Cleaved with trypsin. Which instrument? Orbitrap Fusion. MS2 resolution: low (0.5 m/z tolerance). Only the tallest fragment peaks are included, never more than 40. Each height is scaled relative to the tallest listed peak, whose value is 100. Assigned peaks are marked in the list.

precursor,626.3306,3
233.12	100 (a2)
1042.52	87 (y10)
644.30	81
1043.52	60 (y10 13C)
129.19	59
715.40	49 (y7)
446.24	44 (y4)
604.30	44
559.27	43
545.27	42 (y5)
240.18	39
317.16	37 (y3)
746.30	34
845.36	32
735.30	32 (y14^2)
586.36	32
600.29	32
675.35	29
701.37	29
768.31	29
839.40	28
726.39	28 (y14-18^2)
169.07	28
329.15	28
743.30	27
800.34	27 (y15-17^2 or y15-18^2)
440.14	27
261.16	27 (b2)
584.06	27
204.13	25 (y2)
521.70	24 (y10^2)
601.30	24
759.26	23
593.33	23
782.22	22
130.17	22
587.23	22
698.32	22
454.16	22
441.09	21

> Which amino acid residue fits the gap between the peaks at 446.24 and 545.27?
The gap equals 99.03 and corresponds to valine (V), which has a residue mass of 99.07.

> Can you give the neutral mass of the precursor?
Applying (m/z − 1.00728) × 3 yields 1875.970 Da.

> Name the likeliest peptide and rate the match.
M[Oxidation]IM[Oxidation]GLEKPTEGIVELGK
Reliability: 99%